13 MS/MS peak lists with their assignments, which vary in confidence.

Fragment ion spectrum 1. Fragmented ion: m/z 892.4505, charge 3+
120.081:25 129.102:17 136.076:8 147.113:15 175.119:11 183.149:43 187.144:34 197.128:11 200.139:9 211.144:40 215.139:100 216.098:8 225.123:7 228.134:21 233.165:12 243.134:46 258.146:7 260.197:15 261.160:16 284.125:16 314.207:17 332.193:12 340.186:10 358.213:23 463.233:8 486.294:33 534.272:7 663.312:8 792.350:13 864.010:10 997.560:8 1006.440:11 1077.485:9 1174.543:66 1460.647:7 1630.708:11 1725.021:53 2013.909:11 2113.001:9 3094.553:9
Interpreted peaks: [(147.113, "y1"), (332.193, "y3"), (463.233, "y4"), (534.272, "y5"), (663.312, "y6"), (792.350, "y7"), (1006.440, "y9"), (1077.485, "y10"), (1174.543, "y11"), (243.134, "b2"), (129.102, "y1-H2O"), (258.146, "y2-NH3"), (225.123, "b2-H2O"), (215.139, "a2"), (284.125, "internal-PAD")]
Suggested sequence: ELLNT(-h2o)LADHLLANTPADVEEAMGQK (confidence 15%); alternatively ELLNTLAD(-h2o)HLLANTPADVEEAMGQK (confidence 15%); alternatively ELLNTLADHLLANT(-h2o)PADVEEAMGQK (confidence 5%); alternatively something unlisted (confidence 65%)
Too few site-determining ions to place the modification firmly.

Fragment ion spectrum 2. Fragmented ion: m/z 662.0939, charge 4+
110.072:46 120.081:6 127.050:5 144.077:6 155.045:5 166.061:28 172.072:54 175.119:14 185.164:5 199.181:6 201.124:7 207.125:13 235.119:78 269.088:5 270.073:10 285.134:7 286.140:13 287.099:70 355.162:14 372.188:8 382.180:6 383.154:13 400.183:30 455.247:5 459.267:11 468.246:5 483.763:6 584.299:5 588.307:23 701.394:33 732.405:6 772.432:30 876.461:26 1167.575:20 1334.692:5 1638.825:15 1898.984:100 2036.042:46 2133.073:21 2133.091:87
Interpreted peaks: [(175.119, "y1"), (459.267, "y4"), (588.307, "y5"), (701.394, "y6"), (772.432, "y7"), (455.247, "y8²⁺"), (584.299, "y11²⁺"), (1638.825, "y15"), (876.461, "y16²⁺"), (1898.984, "y17"), (2036.042, "y18"), (2133.091, "y19"), (172.072, "b2"), (287.099, "b3"), (400.183, "b4"), (155.045, "b2-NH3"), (269.088, "b3-H2O"), (270.073, "b3-NH3"), (383.154, "b4-NH3"), (144.077, "a2"), (372.188, "a4"), (201.124, "internal-TV"), (207.125, "internal-PH-CO"), (235.119, "internal-PH"), (285.134, "internal-HF"), (286.140, "internal-GDL"), (110.072, "immonium H"), (120.081, "immonium F")]
Suggested sequence: NGDLLPHFITVRN(deam)GNSHAIENVAR (confidence 95%)
Chemical formula: C114H181N37O36 | Error: -0.2 ppm | Share of listed intensity explained: 86%

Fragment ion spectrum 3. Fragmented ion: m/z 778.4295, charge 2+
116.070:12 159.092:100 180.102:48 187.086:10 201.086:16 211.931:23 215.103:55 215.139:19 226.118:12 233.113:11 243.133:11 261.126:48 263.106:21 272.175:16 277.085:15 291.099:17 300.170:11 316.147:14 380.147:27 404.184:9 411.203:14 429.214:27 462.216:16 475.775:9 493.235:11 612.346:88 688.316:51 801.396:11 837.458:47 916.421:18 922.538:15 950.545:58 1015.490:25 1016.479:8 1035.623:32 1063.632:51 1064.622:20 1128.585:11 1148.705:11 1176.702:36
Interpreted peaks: [(233.113, "y2"), (380.147, "y3"), (493.235, "y4"), (612.346, "b5"), (837.458, "b7"), (950.545, "b8"), (475.775, "b8²⁺"), (1063.632, "b9"), (1176.702, "b10"), (215.103, "y2-H2O"), (404.184, "internal-LM(ox)E(me)")]
Suggested sequence: RLLNDPQLILM(ox)E(me)A (confidence 90%)
Chemical formula: C68H118N18O21S | Error: +0.3 ppm | Share of listed intensity explained: 38%

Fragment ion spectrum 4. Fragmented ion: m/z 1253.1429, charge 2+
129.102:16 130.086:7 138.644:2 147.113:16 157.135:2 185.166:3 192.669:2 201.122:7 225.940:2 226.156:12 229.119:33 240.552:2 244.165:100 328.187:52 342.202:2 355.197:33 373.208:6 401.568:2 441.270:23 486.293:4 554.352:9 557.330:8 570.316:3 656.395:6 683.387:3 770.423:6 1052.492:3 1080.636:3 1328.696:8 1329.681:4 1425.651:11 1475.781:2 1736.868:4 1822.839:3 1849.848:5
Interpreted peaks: [(147.113, "y1"), (244.165, "y2"), (373.208, "y3"), (486.293, "y4"), (557.330, "y5"), (656.395, "y6"), (1080.636, "y10"), (1328.696, "y12"), (1475.781, "y13"), (229.119, "b2"), (328.187, "b3"), (441.270, "b4"), (554.352, "b5"), (683.387, "b6"), (770.423, "b7"), (1425.651, "b12"), (129.102, "y1-H2O"), (130.086, "y1-NH3"), (226.156, "y2-H2O"), (355.197, "y3-H2O"), (201.122, "a2")]
Suggested sequence: DLVILESMEFPEPVIDVAIEPK with a sodium ion in place of a proton (+21.982 Da); the site is not settled (confidence 90%)

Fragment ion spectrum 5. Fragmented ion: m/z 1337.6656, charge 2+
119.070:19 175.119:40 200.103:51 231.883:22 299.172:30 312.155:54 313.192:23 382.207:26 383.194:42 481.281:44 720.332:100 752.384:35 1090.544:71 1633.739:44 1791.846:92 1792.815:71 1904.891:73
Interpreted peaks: [(175.119, "y1"), (720.332, "y6"), (1090.544, "y10"), (1791.846, "y17"), (1904.891, "y18"), (312.155, "b3-H2O"), (383.194, "b4-H2O"), (752.384, "b8-H2O"), (200.103, "internal-AQ"), (299.172, "internal-AQV")]
Suggested sequence: ESIAQVAAISAADEEVGSLIAE(me)AMER (confidence 20%); alternatively ESIAQVAAISAADEEVGSLIAEAME(me)R (confidence 20%); alternatively something unlisted (confidence 60%)
Too few site-determining ions to place the modification firmly.

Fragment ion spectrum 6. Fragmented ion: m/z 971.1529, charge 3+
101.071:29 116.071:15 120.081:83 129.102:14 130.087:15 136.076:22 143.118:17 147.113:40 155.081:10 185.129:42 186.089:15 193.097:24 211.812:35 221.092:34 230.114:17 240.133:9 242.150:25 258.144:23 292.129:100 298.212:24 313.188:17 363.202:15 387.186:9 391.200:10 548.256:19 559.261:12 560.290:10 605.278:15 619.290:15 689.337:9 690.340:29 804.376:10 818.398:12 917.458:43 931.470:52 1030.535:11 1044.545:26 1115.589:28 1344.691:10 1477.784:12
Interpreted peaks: [(147.113, "y1"), (548.256, "y4"), (619.290, "y5"), (690.340, "y6"), (818.398, "y7"), (931.470, "y8"), (1044.545, "y9"), (1115.589, "y10"), (1344.691, "y12"), (221.092, "b2"), (292.129, "b3"), (391.200, "b4"), (129.102, "y1-H2O"), (130.087, "y1-NH3"), (258.144, "y2-H2O"), (387.186, "y3-H2O"), (559.261, "b6-NH3"), (193.097, "a2"), (363.202, "a4"), (185.129, "internal-AI"), (186.089, "internal-GQ"), (230.114, "internal-TQ"), (242.150, "internal-LQ"), (298.212, "internal-AIL"), (313.188, "internal-QAI"), (101.071, "immonium Q"), (120.081, "immonium F"), (136.076, "immonium Y")]
Suggested sequence: GYAVGQFNLNNLEFTQAILQAAE(me)EEK (confidence 35%); alternatively something unlisted (confidence 65%)

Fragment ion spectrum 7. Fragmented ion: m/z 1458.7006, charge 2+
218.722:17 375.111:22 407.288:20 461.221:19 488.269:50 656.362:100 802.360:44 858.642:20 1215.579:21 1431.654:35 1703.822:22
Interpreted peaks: [(488.269, "y4"), (656.362, "y6"), (1215.579, "y13"), (1431.654, "y15"), (375.111, "b4"), (802.360, "b8")]
Suggested sequence: DSGDTVQVGEIIGTISEGAGESSAPAPTE(me)K (confidence 40%); alternatively something unlisted (confidence 60%)

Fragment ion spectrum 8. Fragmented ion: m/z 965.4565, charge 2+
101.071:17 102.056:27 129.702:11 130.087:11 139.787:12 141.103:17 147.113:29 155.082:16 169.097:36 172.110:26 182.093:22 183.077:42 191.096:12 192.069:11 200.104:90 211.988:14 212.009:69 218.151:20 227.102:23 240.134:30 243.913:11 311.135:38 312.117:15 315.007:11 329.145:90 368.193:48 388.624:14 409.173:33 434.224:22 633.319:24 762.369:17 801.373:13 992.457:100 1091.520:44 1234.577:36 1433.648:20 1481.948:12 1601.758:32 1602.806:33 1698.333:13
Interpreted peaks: [(147.113, "y1"), (218.151, "y2"), (434.224, "y4"), (633.319, "y6"), (762.369, "y7"), (992.457, "y9"), (1091.520, "y10"), (1234.577, "y11"), (1433.648, "y13"), (1601.758, "y15"), (801.373, "y15²⁺"), (200.104, "b2"), (329.145, "b3"), (130.087, "y1-NH3"), (182.093, "b2-H2O"), (183.077, "b2-NH3"), (311.135, "b3-H2O"), (312.117, "b3-NH3"), (409.173, "b4-NH3"), (101.071, "a1"), (172.110, "a2"), (141.103, "internal-PA-CO"), (169.097, "internal-PA"), (227.102, "internal-EP"), (240.134, "internal-PAA"), (368.193, "internal-PAAQ"), (102.056, "immonium E")]
Suggested sequence: QAEPAAQE(me)VSE(me)EAQSEAK (confidence 80%); alternatively QAEPAAQE(me)VSEE(me)AQSEAK (confidence 10%)
Too few site-determining ions to place the modification firmly.

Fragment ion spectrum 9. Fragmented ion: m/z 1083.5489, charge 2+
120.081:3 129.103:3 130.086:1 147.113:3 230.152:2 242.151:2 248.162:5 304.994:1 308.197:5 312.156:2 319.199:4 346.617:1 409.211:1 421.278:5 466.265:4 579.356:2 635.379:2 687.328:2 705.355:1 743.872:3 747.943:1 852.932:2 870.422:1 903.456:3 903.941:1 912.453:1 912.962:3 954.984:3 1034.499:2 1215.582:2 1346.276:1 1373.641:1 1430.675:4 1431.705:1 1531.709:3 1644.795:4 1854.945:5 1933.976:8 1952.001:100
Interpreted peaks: [(147.113, "y1"), (248.162, "y2"), (319.199, "y3"), (466.265, "y4"), (579.356, "y5"), (1215.582, "y11"), (1373.641, "y13"), (687.328, "y13²⁺"), (1430.675, "y14"), (1531.709, "y15"), (1644.795, "y16"), (1854.945, "y18"), (1952.001, "y19"), (312.156, "b3"), (409.211, "b4"), (635.379, "b6"), (129.103, "y1-H2O"), (130.086, "y1-NH3"), (230.152, "y2-H2O"), (1933.976, "y19-H2O"), (308.197, "internal-PPI"), (421.278, "internal-PPIL"), (120.081, "immonium F")]
Suggested sequence: VDPPILTGSAPEGTTELFATK plus a sodium ion in place of a proton (+21.982 Da), site not determined (confidence 90%)

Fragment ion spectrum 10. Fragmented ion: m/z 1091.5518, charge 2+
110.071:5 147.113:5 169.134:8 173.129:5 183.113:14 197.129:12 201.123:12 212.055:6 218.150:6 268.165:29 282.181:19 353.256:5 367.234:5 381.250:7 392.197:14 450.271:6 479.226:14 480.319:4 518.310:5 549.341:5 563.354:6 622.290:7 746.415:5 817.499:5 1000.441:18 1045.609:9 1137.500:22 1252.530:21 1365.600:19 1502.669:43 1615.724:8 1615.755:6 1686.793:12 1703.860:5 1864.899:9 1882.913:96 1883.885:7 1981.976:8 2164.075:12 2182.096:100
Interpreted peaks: [(147.113, "y1"), (218.150, "y2"), (392.197, "y3"), (479.226, "y4"), (622.290, "y5"), (1000.441, "y9"), (1137.500, "y10"), (1252.530, "y11"), (1365.600, "y12"), (1502.669, "y13"), (1615.755, "y14"), (1686.793, "y15"), (1882.913, "y17"), (1981.976, "y18"), (201.123, "b2"), (817.499, "b8"), (1045.609, "b10"), (1703.860, "b16"), (1864.899, "y17-H2O"), (183.113, "b2-H2O"), (282.181, "b3-H2O"), (549.341, "b6-H2O"), (173.129, "a2"), (2182.096, "precursor"), (169.134, "internal-VP-CO"), (197.129, "internal-VP"), (268.165, "internal-PVA"), (367.234, "internal-VPVA"), (381.250, "internal-PVAI"), (518.310, "internal-PVAIH"), (110.071, "immonium H")]
Suggested sequence: VTVPVAIHLDHGSSFE[+14.0157]SC[+71.0371]AK (confidence 40%); alternatively something unlisted (confidence 60%)

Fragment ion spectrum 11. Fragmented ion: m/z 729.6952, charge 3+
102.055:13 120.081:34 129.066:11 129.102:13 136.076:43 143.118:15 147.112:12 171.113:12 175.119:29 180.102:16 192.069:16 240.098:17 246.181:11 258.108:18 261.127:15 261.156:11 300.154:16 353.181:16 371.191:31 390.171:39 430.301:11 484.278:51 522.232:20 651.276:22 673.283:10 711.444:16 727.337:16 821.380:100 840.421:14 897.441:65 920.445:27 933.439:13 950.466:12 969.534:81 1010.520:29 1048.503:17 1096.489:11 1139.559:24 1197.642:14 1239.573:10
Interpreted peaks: [(175.119, "y1"), (522.232, "y4"), (651.276, "y5"), (821.380, "y7"), (920.445, "y8"), (1048.503, "y9"), (727.337, "b6"), (840.421, "b7"), (897.441, "b8"), (1010.520, "b9"), (1139.559, "b10"), (300.154, "internal-GLE"), (353.181, "internal-LEQ-H2O"), (371.191, "internal-LEQ"), (102.055, "immonium E")]
Suggested sequence: RPNTDE(me)LGLEQVGIEMTDR (confidence 40%); alternatively R(me)PNTDELGLEQVGIEMTDR (confidence 30%); alternatively RPNTD(me)ELGLEQVGIEMTDR (confidence 20%)
Too few site-determining ions to place the modification firmly.

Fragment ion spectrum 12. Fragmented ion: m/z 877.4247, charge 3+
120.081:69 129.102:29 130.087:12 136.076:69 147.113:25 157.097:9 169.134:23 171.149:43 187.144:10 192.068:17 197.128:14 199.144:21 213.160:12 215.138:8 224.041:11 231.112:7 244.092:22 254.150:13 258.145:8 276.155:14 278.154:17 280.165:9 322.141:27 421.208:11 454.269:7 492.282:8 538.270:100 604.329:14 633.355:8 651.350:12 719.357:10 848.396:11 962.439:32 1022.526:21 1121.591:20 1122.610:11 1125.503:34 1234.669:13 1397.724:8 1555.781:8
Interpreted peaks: none made
Suggested sequence: unassigned

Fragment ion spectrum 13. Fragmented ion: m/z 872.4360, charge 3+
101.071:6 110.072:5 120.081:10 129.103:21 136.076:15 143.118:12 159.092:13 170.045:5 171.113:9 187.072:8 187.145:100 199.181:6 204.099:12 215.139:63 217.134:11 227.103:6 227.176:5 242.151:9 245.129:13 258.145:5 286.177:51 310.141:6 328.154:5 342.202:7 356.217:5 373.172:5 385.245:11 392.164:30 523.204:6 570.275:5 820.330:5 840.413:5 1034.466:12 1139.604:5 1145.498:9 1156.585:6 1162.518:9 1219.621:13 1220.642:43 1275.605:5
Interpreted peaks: [(204.099, "y2"), (820.330, "y7"), (1034.466, "y9"), (1162.518, "y10"), (1275.605, "y11"), (215.139, "b2"), (286.177, "b3"), (385.245, "b4"), (1156.585, "b11"), (187.072, "y2-NH3"), (1145.498, "y10-NH3"), (187.145, "a2"), (143.118, "internal-AV-CO"), (171.113, "internal-AV"), (227.103, "internal-PE"), (242.151, "internal-IQ"), (258.145, "internal-KE"), (356.217, "internal-IEL"), (373.172, "internal-AVSD"), (570.275, "internal-PETIE"), (101.071, "immonium Q")]
Suggested sequence: TIAVSDPETIELAIQTLKEEN(deam)DNA (confidence 80%); alternatively something unlisted (confidence 20%)

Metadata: organism=Bacillus subtilis subsp. subtilis str. 168. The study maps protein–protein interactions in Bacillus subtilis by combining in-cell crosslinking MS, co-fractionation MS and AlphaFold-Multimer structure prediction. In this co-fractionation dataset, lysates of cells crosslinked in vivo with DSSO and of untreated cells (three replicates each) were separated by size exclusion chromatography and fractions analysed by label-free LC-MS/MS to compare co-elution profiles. Proteins were cut into peptides with trypsin. The mass spectrometer used for acquisition was Q Exactive.